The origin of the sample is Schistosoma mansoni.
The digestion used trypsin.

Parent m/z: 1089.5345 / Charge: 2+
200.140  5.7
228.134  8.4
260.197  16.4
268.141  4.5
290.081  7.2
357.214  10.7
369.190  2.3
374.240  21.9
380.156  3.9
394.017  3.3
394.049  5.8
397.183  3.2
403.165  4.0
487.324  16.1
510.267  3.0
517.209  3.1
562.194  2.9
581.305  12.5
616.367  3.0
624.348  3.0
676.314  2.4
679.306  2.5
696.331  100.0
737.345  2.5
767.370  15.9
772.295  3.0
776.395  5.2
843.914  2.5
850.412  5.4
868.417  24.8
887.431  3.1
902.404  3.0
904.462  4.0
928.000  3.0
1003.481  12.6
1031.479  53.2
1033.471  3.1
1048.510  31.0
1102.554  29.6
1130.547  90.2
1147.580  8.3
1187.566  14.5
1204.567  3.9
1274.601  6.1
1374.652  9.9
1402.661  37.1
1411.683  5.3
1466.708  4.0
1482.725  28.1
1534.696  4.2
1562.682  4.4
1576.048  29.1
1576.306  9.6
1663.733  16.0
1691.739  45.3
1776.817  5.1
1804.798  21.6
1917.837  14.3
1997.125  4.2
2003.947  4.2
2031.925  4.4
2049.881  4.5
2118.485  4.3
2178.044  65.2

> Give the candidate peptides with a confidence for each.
{"[Gln->pyro-Glu]-QRELADATYVGSQC[Carbamidomethyl]ELNLK": "strong, 90%"}

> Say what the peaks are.
LN-28 internal = 200.140 | LN internal = 228.134 | y2 = 260.197 | b2 = 268.141 | C[Carbamidomethyl]E internal = 290.081 | y3-17 = 357.214 | a3 = 369.190 | y3 = 374.240 | b3-17 = 380.156 | b3 = 397.183 | C[Carbamidomethyl]EL internal = 403.165 | y4 = 487.324 | b4 = 510.267 | C[Carbamidomethyl]ELN internal = 517.209 | b5 = 581.305 | y5 = 616.367 | b6-17 = 679.306 | b6 = 696.331 | b7 = 767.370 | y6 = 776.395 | b8-18 = 850.412 | b8 = 868.417 | y7-17 = 887.431 | y7 = 904.462 | a9 = 1003.481 | b9 = 1031.479 | y9 = 1048.510 | a10 = 1102.554 | b10 = 1130.547 | y10 = 1147.580 | b11 = 1187.566 | b12 = 1274.601 | b13 = 1402.661 | y12 = 1411.683 | y13 = 1482.725 | a14 = 1534.696 | b14 = 1562.682 | a15 = 1663.733 | b15 = 1691.739 | prec = 2178.044

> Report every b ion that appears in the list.
b2, b3, b4, b5, b6, b7, b8, b9, b10, b11, b12, b13, b14 and b15.